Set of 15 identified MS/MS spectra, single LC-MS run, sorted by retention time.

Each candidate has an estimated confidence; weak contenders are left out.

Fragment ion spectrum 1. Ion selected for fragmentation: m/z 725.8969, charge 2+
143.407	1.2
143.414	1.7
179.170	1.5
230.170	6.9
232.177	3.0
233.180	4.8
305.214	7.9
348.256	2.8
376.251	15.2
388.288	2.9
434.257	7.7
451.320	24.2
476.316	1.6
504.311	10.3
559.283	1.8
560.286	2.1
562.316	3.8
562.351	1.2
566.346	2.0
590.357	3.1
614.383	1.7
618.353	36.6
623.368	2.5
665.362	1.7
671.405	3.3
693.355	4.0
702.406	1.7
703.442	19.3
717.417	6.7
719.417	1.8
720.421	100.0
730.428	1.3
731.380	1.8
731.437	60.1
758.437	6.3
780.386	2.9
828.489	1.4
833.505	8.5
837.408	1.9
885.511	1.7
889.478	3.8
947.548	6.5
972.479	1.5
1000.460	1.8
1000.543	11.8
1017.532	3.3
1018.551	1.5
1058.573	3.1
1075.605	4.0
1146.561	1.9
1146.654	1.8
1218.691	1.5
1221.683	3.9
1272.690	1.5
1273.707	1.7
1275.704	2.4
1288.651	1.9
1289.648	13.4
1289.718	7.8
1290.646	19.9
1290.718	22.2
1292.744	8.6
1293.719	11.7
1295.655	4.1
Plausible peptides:
1. [+304.2071]-EQMSGYK[+304.2071], strong, 90%
Modifications: a TMTpro tag on the N-terminus and a TMTpro tag on K7
Monoisotopic mass: 1449.7783 Da
Matched peaks: 305.214 [whole tag]; 434.257 [b1]; 451.320 [y1]; 562.316 [b2]; 614.383 [y2]; 665.362 [a3]; 671.405 [y3]; 693.355 [b3]; 758.437 [y4]; 780.386 [b4]; 837.408 [b5]; 889.478 [y5]; 1017.532 [y6]

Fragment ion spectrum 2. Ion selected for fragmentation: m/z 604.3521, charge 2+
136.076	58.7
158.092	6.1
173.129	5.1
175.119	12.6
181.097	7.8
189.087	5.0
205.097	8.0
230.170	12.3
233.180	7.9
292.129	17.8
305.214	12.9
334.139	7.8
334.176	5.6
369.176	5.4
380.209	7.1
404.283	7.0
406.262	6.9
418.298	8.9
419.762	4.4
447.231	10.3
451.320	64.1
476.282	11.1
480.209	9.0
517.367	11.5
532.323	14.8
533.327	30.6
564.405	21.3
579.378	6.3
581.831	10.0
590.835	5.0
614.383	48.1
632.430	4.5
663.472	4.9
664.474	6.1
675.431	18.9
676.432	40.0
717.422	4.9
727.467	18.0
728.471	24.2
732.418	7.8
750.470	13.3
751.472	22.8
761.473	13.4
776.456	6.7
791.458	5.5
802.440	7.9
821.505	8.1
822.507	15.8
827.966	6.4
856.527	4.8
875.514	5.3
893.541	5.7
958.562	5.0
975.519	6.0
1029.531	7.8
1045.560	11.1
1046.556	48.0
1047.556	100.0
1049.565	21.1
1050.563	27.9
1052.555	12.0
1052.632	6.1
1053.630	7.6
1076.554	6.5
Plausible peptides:
1. [+304.2071]-TLLENTGR, strong, 90%
Modifications: a TMTpro tag on the N-terminus
Monoisotopic mass: 1206.6893 Da
Matched peaks: 158.092 [y1-NH3]; 175.119 [y1]; 305.214 [whole tag]; 406.262 [b1]; 447.231 [y4]; 632.430 [b3]; 761.473 [b4]; 802.440 [y7]; 875.514 [b5]

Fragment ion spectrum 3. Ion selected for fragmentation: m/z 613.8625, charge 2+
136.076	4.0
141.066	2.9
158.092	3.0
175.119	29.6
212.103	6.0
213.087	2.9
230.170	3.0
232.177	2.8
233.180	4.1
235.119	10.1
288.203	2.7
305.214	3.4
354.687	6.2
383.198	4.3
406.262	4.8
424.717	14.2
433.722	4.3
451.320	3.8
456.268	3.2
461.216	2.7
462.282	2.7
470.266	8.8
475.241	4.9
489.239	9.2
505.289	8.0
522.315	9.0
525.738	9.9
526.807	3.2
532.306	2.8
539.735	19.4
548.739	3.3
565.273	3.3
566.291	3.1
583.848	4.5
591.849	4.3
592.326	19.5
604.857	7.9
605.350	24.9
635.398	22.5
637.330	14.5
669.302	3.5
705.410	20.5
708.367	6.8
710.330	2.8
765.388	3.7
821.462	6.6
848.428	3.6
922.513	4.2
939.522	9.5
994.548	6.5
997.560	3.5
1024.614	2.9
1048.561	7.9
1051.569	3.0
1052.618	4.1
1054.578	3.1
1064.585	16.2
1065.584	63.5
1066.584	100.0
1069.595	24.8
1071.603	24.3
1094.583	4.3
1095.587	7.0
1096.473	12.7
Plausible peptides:
1. [+304.2071]-TGELPHLR, strong, 95%
Modifications: a TMTpro tag on the N-terminus
Monoisotopic mass: 1225.7104 Da
Matched peaks: 158.092 [y1-NH3]; 175.119 [y1]; 288.203 [y2]; 305.214 [whole tag]; 406.262 [b1]; 470.266 [b6(2+)]; 505.289 [y4-NH3]; 522.315 [y4]; 526.807 [b7(2+)]; 592.326 [b3]; 604.857 [prec-H2O(2+)]; 605.350 [prec-NH3(2+)]; 635.398 [y5]; 705.410 [b4]; 821.462 [y7]; 939.522 [b6]

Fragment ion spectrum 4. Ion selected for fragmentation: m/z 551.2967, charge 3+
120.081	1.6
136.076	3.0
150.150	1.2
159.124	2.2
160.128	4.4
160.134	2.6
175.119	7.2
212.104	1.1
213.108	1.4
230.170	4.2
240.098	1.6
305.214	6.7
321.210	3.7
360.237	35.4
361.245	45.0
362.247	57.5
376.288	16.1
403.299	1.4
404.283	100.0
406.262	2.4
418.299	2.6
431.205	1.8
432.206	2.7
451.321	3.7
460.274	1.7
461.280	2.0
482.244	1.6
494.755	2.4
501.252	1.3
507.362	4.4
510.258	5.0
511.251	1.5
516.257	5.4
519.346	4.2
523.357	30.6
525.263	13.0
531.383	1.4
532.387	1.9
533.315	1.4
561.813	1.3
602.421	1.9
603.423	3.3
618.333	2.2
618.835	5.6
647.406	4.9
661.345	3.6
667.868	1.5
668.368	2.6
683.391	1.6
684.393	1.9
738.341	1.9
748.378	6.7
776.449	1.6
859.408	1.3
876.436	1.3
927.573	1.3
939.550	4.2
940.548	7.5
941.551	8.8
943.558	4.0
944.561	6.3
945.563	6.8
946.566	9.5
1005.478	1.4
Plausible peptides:
1. [+304.2071]-TLQEQSGAMNIR, strong, 90%
Modifications: a TMTpro tag on the N-terminus
Monoisotopic mass: 1650.8684 Da
Matched peaks: 175.119 [y1]; 305.214 [whole tag]; 406.262 [b1]; 516.257 [y4-NH3]; 519.346 [b2]; 647.406 [b3]; 661.345 [y6]; 748.378 [y7]; 776.449 [b4]; 859.408 [y8-NH3]; 876.436 [y8]; 1005.478 [y9]

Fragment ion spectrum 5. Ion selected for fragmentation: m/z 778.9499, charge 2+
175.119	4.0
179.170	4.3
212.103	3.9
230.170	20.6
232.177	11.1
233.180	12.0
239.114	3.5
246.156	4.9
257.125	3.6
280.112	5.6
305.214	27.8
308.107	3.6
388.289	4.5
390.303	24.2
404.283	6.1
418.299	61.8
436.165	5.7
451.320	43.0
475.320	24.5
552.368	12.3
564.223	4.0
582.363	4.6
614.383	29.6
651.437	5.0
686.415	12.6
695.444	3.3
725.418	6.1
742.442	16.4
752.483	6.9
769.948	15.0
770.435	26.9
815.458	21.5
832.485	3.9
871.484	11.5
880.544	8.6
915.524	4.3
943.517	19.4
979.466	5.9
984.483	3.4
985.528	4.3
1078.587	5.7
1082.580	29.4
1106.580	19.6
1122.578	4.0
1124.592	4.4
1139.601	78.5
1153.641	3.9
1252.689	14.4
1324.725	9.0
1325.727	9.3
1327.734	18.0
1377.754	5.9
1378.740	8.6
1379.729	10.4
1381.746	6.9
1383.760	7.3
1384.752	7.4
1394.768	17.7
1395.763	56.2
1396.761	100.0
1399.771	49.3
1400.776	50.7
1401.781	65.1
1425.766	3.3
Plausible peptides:
1. [+304.2071]-LGPNEQYK[+304.2071], very strong, 99%
Modifications: a TMTpro tag on the N-terminus and a TMTpro tag on K8
Monoisotopic mass: 1555.8855 Da
Matched peaks: 212.103 [internal PN]; 305.214 [whole tag]; 390.303 [a1]; 418.299 [b1]; 451.320 [y1]; 475.320 [b2]; 614.383 [y2]; 686.415 [b4]; 725.418 [y3-NH3]; 742.442 [y3]; 769.948 [prec-H2O(2+)]; 770.435 [prec-NH3(2+)]; 815.458 [b5]; 871.484 [y4]; 915.524 [a6]; 943.517 [b6]; 985.528 [y5]; 1078.587 [a7]; 1082.580 [y6]; 1106.580 [b7]; 1122.578 [y7-NH3]; 1139.601 [y7]

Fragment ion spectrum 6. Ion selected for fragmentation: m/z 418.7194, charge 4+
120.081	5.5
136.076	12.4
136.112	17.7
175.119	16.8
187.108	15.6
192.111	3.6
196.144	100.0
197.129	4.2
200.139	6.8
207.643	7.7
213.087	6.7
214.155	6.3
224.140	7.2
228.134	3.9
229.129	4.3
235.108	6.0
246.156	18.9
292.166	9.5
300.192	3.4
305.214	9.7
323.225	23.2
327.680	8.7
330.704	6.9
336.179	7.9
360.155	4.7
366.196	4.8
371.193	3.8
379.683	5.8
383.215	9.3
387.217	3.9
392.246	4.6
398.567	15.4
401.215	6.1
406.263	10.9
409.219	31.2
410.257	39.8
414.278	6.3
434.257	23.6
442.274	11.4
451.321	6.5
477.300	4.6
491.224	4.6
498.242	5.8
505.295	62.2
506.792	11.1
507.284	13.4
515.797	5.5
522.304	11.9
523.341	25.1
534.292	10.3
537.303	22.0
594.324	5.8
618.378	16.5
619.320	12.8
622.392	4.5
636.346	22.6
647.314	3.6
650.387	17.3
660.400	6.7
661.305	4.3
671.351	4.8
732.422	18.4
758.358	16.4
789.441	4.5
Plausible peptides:
1. [+304.2071]-HPDFLPYDHAR, very strong, 99%
Modifications: a TMTpro tag on the N-terminus
Monoisotopic mass: 1670.8490 Da
Matched peaks: 120.081 [immonium F]; 136.076 [immonium Y]; 175.119 [y1]; 192.111 [y3(2+)]; 229.129 [y2-NH3]; 246.156 [y2]; 305.214 [whole tag]; 327.680 [b3(2+)]; 379.683 [y6(2+)]; 383.215 [y3]; 401.215 [b4(2+)]; 414.278 [a1]; 442.274 [b1]; 498.242 [y4]; 636.346 [b3-H2O]; 661.305 [y5]; 758.358 [y6]

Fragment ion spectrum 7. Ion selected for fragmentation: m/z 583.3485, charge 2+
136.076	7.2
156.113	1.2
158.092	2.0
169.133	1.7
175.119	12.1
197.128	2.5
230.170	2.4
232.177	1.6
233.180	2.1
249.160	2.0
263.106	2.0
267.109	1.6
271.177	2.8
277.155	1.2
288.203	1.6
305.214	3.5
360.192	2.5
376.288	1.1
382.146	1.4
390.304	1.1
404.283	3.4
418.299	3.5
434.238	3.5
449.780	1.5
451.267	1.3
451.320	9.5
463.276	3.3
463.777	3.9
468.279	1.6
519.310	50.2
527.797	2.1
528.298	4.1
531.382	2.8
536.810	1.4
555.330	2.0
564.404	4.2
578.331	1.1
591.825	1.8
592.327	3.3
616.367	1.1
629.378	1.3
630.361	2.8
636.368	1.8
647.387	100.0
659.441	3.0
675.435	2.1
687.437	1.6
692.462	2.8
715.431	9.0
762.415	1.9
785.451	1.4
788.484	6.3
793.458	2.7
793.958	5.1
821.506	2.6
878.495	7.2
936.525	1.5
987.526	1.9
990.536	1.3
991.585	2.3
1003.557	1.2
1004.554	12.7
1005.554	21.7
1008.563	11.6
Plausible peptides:
1. [+304.2071]-VDPVYIR, very strong, 99%
Modifications: a TMTpro tag on the N-terminus
Monoisotopic mass: 1164.6827 Da
Matched peaks: 136.076 [immonium Y]; 158.092 [y1-NH3]; 169.133 [internal PV-CO]; 175.119 [y1]; 197.128 [internal PV]; 249.160 [internal YI-CO]; 271.177 [y2-NH3]; 277.155 [internal YI]; 288.203 [y2]; 305.214 [whole tag]; 360.192 [internal PVY]; 376.288 [a1]; 404.283 [b1]; 434.238 [y3-NH3]; 451.267 [y3]; 519.310 [b2]; 616.367 [b3]; 630.361 [y5-NH3]; 647.387 [y5]; 687.437 [a4]; 715.431 [b4]; 762.415 [y6]; 878.495 [b5]; 991.585 [b6]

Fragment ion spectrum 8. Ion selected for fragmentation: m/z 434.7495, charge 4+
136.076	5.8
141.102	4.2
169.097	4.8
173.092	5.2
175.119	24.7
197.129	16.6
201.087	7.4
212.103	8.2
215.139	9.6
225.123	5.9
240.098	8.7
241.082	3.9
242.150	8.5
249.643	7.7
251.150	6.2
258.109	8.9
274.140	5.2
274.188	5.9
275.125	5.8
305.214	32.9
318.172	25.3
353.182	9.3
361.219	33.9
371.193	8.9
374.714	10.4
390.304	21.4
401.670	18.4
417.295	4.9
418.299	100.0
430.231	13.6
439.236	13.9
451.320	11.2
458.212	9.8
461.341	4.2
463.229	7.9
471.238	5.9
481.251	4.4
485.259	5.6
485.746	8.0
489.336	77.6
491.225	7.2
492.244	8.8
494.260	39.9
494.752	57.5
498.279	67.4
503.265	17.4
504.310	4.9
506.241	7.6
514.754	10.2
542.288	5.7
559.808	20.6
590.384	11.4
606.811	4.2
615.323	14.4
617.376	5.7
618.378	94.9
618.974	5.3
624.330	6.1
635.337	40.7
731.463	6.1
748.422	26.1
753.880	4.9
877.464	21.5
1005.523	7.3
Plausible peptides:
1. [+304.2071]-LAEIQELHHSVR, very strong, 99%
Modifications: a TMTpro tag on the N-terminus
Monoisotopic mass: 1734.9702 Da
Matched peaks: 173.092 [internal AE-CO]; 175.119 [y1]; 201.087 [internal AE]; 240.098 [internal QE-H2O]; 242.150 [internal IQ]; 249.643 [y4(2+)]; 251.150 [internal LH]; 258.109 [internal QE]; 274.188 [y2]; 275.125 [internal HH]; 305.214 [whole tag]; 318.172 [y5(2+)]; 353.182 [internal EIQ-H2O]; 361.219 [y3]; 371.193 [internal EIQ]; 374.714 [y6(2+)]; 390.304 [a1]; 418.299 [b1]; 430.231 [y7-H2O(2+)]; 439.236 [y7(2+)]; 461.341 [a2]; 481.251 [y4-NH3]; 489.336 [b2]; 494.260 [y8-H2O(2+)]; 494.752 [y8-NH3(2+)]; 498.279 [y4]; 503.265 [y8(2+)]; 559.808 [y9(2+)]; 590.384 [a3]; 615.323 [y10-H2O(2+)]; 618.378 [b3]; 624.330 [y10(2+)]; 635.337 [y5]; 731.463 [b4]; 748.422 [y6]; 877.464 [y7]; 1005.523 [y8]

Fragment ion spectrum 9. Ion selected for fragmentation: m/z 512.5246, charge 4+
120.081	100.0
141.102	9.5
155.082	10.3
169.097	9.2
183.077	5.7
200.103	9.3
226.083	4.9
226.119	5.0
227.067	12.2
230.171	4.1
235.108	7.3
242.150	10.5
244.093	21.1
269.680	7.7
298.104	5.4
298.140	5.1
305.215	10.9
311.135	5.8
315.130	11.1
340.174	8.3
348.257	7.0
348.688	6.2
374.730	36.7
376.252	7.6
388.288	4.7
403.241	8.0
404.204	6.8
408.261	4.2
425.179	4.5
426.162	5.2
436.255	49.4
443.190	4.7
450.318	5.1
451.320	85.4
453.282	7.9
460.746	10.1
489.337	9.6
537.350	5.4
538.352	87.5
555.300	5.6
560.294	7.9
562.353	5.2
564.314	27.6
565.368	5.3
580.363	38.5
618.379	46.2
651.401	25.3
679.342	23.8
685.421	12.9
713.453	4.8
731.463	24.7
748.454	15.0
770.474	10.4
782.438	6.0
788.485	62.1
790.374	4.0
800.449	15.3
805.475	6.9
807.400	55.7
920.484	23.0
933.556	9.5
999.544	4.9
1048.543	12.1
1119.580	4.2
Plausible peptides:
1. [+304.2071]-MQDQLQAQDFSK[+304.2071], very strong, 99%
Modifications: a TMTpro tag on the N-terminus and a TMTpro tag on K12
Monoisotopic mass: 2046.0701 Da
Matched peaks: 120.081 [immonium F]; 200.103 [internal QA]; 235.108 [internal FS]; 242.150 [internal QL]; 244.093 [internal QD]; 269.680 [y2(2+)]; 305.215 [whole tag]; 315.130 [internal AQD]; 408.261 [a1]; 436.255 [b1]; 443.190 [internal QAQD]; 451.320 [y1]; 538.352 [y2]; 555.300 [y7-H2O(2+)]; 564.314 [b2]; 679.342 [b3]; 685.421 [y3]; 782.438 [y4-H2O]; 790.374 [b4-NH3]; 800.449 [y4]; 807.400 [b4]; 920.484 [b5]; 999.544 [y6]; 1048.543 [b6]; 1119.580 [b7]

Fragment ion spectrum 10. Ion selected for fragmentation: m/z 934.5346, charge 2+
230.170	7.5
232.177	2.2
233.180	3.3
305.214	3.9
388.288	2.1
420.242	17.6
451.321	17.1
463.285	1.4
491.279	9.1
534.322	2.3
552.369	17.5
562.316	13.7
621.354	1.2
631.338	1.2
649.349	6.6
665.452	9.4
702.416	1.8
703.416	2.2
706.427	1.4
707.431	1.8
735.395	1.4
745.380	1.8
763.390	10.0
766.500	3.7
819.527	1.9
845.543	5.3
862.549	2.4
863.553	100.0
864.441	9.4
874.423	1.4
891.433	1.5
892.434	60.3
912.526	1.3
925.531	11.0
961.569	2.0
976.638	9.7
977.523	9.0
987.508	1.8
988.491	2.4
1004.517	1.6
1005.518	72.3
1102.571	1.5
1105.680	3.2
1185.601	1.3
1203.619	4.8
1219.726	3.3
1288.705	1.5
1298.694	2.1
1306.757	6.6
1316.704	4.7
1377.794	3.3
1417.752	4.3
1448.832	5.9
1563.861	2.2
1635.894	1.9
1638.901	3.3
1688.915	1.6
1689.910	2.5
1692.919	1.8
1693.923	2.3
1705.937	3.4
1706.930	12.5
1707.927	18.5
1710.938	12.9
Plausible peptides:
1. [+304.2071]-DAASNEIPTLTK[+304.2071], very strong, 99%
Modifications: a TMTpro tag on the N-terminus and a TMTpro tag on K12
Monoisotopic mass: 1867.0548 Da
Matched peaks: 305.214 [whole tag]; 420.242 [b1]; 451.321 [y1]; 463.285 [a2]; 491.279 [b2]; 534.322 [a3]; 552.369 [y2]; 562.316 [b3]; 621.354 [a4]; 631.338 [b4-H2O]; 649.349 [b4]; 665.452 [y3]; 735.395 [a5]; 745.380 [b5-H2O]; 763.390 [b5]; 766.500 [y4]; 845.543 [y5-H2O]; 863.553 [y5]; 864.441 [a6]; 874.423 [b6-H2O]; 892.434 [b6]; 925.531 [prec-H2O(2+)]; 976.638 [y6]; 977.523 [a7]; 987.508 [b7-H2O]; 988.491 [b7-NH3]; 1005.518 [b7]; 1102.571 [b8]; 1105.680 [y7]; 1185.601 [b9-H2O]; 1203.619 [b9]; 1219.726 [y8]; 1288.705 [a10]; 1298.694 [b10-H2O]; 1306.757 [y9]; 1316.704 [b10]; 1377.794 [y10]; 1417.752 [b11]; 1448.832 [y11]

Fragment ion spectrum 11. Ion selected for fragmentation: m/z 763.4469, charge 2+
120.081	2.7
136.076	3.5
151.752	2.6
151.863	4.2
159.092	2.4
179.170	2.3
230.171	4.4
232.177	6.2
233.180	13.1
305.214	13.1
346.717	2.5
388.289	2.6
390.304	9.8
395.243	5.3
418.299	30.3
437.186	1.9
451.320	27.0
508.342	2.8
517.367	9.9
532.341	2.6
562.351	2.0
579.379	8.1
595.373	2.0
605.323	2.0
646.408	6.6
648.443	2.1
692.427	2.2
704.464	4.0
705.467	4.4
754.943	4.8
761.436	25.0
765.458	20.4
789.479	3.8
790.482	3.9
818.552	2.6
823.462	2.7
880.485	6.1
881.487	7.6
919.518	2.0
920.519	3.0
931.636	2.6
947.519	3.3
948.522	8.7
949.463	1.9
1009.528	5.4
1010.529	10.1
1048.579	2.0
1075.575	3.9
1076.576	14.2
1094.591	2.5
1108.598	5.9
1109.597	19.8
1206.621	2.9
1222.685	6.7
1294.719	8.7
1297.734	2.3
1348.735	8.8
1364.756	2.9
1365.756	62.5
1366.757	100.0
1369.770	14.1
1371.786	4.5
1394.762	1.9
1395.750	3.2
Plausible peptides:
1. [+304.2071]-IVEDWQK[+304.2071], very strong, 99%
Modifications: a TMTpro tag on the N-terminus and a TMTpro tag on K7
Monoisotopic mass: 1524.8797 Da
Matched peaks: 159.092 [immonium W]; 305.214 [whole tag]; 390.304 [a1]; 418.299 [b1]; 451.320 [y1]; 517.367 [b2]; 562.351 [y2-NH3]; 579.379 [y2]; 646.408 [b3]; 761.436 [b4]; 765.458 [y3]; 880.485 [y4]; 919.518 [a5]; 947.519 [b5]; 1009.528 [y5]; 1075.575 [b6]; 1108.598 [y6]

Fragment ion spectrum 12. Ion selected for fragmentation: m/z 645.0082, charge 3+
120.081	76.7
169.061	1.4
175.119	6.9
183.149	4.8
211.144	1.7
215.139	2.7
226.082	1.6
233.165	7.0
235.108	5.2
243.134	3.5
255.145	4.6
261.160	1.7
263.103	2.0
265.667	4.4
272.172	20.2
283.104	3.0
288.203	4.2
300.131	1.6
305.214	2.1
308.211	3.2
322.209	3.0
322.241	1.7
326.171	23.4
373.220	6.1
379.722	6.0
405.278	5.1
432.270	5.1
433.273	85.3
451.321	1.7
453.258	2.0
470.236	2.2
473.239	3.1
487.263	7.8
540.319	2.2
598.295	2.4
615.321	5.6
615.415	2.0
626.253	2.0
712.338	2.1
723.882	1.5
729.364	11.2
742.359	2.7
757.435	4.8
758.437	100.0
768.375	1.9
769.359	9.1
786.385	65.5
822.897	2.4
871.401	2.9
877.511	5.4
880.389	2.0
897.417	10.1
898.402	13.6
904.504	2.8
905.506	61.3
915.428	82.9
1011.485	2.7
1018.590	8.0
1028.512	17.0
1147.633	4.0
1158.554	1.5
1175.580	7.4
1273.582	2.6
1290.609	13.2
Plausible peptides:
1. [+304.2071]-QPLDFIEGNQNTPR, very strong, 99%
Modifications: a TMTpro tag on the N-terminus
Monoisotopic mass: 1932.0026 Da
Matched peaks: 120.081 [immonium F]; 175.119 [y1]; 183.149 [internal PL-CO]; 211.144 [internal PL]; 215.139 [internal IE-CO]; 233.165 [internal FI-CO]; 235.108 [internal DF-CO]; 243.134 [internal IE]; 255.145 [y2-NH3]; 261.160 [internal FI]; 263.103 [internal DF]; 272.172 [y2]; 300.131 [internal GNQ]; 305.214 [whole tag]; 326.171 [internal PLD]; 373.220 [y3]; 405.278 [a1]; 433.273 [b1]; 470.236 [y4-NH3]; 473.239 [internal PLDF]; 487.263 [y4]; 598.295 [y5-NH3]; 615.321 [y5]; 615.415 [a3]; 712.338 [y6-NH3]; 729.364 [y6]; 742.359 [y13-NH3(2+)]; 758.437 [b4]; 768.375 [y7-H2O]; 769.359 [y7-NH3]; 786.385 [y7]; 877.511 [a5]; 897.417 [y8-H2O]; 898.402 [y8-NH3]; 905.506 [b5]; 915.428 [y8]; 1011.485 [y9-NH3]; 1018.590 [b6]; 1028.512 [y9]; 1147.633 [b7]; 1158.554 [y10-NH3]; 1175.580 [y10]; 1273.582 [y11-NH3]; 1290.609 [y11]

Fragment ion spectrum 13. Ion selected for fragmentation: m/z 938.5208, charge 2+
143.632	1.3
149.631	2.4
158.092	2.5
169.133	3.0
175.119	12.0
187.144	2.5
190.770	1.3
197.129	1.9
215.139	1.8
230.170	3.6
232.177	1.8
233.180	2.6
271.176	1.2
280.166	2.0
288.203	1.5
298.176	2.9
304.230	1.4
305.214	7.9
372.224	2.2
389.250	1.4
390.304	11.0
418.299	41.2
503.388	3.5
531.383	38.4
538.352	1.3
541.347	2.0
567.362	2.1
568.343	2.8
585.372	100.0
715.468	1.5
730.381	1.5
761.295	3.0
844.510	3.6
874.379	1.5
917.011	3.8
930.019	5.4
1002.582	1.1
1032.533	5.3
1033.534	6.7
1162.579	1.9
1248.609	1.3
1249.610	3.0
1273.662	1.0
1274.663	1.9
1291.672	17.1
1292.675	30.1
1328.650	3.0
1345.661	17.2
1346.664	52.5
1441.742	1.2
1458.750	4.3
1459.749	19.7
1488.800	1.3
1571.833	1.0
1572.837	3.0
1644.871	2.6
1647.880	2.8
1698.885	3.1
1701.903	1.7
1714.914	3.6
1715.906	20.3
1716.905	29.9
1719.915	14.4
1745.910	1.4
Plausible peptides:
1. [+304.2071]-LLPSEGTSSDPVTLR, very strong, 99%
Modifications: a TMTpro tag on the N-terminus
Monoisotopic mass: 1875.0274 Da
Matched peaks: 158.092 [y1-NH3]; 169.133 [internal PV-CO]; 175.119 [y1]; 187.144 [internal TL-CO]; 197.129 [internal PV]; 215.139 [internal TL]; 271.176 [y2-NH3]; 280.166 [internal LPS-H2O]; 288.203 [y2]; 298.176 [internal LPS]; 305.214 [whole tag]; 372.224 [y3-NH3]; 389.250 [y3]; 390.304 [a1]; 418.299 [b1]; 503.388 [a2]; 531.383 [b2]; 567.362 [y5-H2O]; 568.343 [y5-NH3]; 585.372 [y5]; 715.468 [b4]; 844.510 [b5]; 1002.582 [b7]; 1032.533 [y10]; 1033.534 [y10 iso1]; 1248.609 [y12]; 1273.662 [b10-H2O]; 1291.672 [b10]; 1345.661 [y13]; 1458.750 [y14]

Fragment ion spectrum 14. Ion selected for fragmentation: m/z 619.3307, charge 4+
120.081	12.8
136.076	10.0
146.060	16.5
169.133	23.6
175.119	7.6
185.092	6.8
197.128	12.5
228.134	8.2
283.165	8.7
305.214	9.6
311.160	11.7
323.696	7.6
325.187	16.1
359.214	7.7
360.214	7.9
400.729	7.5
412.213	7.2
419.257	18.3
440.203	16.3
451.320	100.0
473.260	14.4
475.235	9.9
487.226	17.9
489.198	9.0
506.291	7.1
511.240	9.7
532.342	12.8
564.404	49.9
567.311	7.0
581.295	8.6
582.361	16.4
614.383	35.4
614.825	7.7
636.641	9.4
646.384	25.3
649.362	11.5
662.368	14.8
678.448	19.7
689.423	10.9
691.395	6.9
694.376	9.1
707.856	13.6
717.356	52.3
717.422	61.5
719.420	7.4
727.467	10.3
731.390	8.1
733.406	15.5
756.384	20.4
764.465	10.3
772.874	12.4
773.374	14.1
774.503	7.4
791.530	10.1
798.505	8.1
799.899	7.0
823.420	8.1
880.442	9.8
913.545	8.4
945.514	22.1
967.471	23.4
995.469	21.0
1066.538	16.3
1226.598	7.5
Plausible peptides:
1. [+304.2071]-NLNAPVQPFEDPEHMK[+304.2071], very strong, 99%
Modifications: a TMTpro tag on the N-terminus and a TMTpro tag on K16
Monoisotopic mass: 2473.2921 Da
Matched peaks: 120.081 [immonium F]; 305.214 [whole tag]; 325.187 [internal PVQ]; 360.214 [y3(2+)]; 419.257 [b1]; 451.320 [y1]; 473.260 [y5(2+)]; 489.198 [internal PFED]; 532.342 [b2]; 582.361 [y2]; 614.825 [prec-H2O(4+)]; 646.384 [b3]; 689.423 [a4]; 717.356 [y9(2+)]; 717.422 [b4]; 719.420 [y3]; 772.874 [y10-NH3(2+)]; 773.374 [y10-NH3(2+) iso1]; 913.545 [b6]; 945.514 [y5]

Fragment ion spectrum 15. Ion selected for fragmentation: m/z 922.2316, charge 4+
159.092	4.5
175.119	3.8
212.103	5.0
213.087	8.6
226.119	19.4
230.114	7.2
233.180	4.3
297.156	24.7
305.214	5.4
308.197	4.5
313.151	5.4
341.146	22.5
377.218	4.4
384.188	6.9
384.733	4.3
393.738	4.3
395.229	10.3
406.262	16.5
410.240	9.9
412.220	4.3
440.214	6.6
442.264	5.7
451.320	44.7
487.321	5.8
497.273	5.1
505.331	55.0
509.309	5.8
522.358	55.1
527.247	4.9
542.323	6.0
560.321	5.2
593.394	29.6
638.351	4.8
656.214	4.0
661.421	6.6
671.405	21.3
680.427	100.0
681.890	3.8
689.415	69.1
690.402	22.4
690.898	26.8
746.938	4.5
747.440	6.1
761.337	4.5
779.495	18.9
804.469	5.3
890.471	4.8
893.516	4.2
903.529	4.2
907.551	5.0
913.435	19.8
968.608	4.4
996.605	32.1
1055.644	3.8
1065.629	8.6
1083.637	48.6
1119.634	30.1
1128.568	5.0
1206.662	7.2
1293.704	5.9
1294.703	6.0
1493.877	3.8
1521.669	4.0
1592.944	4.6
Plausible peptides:
1. [+304.2071]-TVPSPPISPQALVEGENDEQSSPDQVSAAK[+304.2071], strong, 90%
Modifications: a TMTpro tag on the N-terminus and a TMTpro tag on K30
Monoisotopic mass: 3684.8980 Da
Matched peaks: 212.103 [internal SAA-H2O]; 213.087 [internal PD]; 226.119 [internal PQ]; 230.114 [internal SAA]; 297.156 [internal PQA]; 305.214 [whole tag]; 308.197 [internal PPI]; 313.151 [internal SPQ]; 341.146 [internal PDQ]; 384.188 [internal SPQA]; 395.229 [internal SPPI]; 406.262 [b1]; 410.240 [internal PQAL]; 440.214 [internal PDQV]; 451.320 [y1]; 487.321 [b2-H2O]; 505.331 [b2]; 509.309 [internal PQALV]; 522.358 [y2]; 527.247 [internal PDQVS]; 560.321 [y8(2+)]; 593.394 [y3]; 638.351 [y10-H2O(2+)]; 661.421 [a4]; 671.405 [b4-H2O]; 680.427 [y4]; 689.415 [b4]; 779.495 [y5]; 907.551 [y6]; 968.608 [a7]; 996.605 [b7]; 1055.644 [a8]; 1065.629 [b8-H2O]; 1083.637 [b8]; 1119.634 [y8]; 1206.662 [y9]; 1293.704 [y10]; 1294.703 [y10 iso1]

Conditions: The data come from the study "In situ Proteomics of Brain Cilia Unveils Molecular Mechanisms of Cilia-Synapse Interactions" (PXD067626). Sampled organism(s): Mus musculus. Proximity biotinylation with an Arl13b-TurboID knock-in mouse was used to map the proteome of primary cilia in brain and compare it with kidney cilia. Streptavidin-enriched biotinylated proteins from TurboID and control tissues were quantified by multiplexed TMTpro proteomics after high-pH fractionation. Proteins were cut into peptides with trypsin. Fragment ions were generated by HCD.